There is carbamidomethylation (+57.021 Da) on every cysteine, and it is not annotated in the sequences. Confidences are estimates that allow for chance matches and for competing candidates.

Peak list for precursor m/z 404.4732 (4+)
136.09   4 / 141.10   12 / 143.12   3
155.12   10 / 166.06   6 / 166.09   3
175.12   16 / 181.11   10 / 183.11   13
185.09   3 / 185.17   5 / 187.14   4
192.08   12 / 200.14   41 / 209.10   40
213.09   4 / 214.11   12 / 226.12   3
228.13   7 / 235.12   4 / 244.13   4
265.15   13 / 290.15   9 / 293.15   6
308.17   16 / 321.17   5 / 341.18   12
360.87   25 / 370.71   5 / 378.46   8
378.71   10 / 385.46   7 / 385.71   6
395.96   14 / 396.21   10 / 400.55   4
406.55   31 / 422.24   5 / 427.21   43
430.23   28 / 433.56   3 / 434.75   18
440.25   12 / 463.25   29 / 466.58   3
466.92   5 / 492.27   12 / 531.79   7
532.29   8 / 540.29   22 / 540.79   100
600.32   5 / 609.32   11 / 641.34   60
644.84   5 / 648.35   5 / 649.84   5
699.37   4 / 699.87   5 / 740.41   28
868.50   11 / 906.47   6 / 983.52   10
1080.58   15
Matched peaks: {"y1": 175.12, "y2": 290.15, "y3": 427.21, "y3(2+)": 214.11, "y4": 540.29, "y5": 641.34, "y5(2+)": 321.17, "y6": 740.41, "y6(2+)": 370.71, "y7": 868.50, "y7(2+)": 434.75, "y8": 983.52, "y8(2+)": 492.27, "y9": 1080.58, "y9(2+)": 540.79, "y9(3+)": 360.87, "y10(2+)": 609.32, "y10(3+)": 406.55, "y11(2+)": 644.84, "y11(3+)": 430.23, "y12(3+)": 463.25, "b2": 228.13, "y9-18(2+)": 531.79, "y10-18(2+)": 600.32, "a2": 200.14, "internal-AH-28": 181.11, "internal-PD-28": 185.09, "internal-AH": 209.10, "internal-PD": 213.09, "internal-HP": 235.12, "internal-DK": 244.13, "internal-VAH": 308.17, "internal-PDK": 341.18, "internal-PDKV": 440.25, "y9-18(2+)+i": 532.29}
Sequence: NLVAHPDKVTIHDR
How sure: 0.99
Also possible: none
Modified residues: none; Elemental formula: C70H115N23O21; Monoisotopic mass: 1613.8638 Da; Share of listed intensity explained: 78%; Protein match: Putative nitroreductase (FEAC_26080, A0A0D8FQU7); Residues: 85-98; Taxon: Ferrimicrobium acidiphilum; Measured neutral mass: 1613.864 Da; Cleavage: one end was not made by the enzyme; Residues whose order the peaks leave open: N1-L2

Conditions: Sample organism: Ferrimicrobium acidiphilum DSM 19497. Cells lysed in 1% SDS with sonication, reduced with TCEP, alkylated with iodoacetamide, chloroform-methanol precipitated, trypsin digested, SepPak cleaned, basic reverse phase fractionated into 12 fractions; nano C18 LC on Orbitrap Fusion, DDA HCD. Sample details: strain: DSM 19497; material: cells. Protein cleavage by trypsin. How were the spectra acquired? On Orbitrap Fusion, using HCD.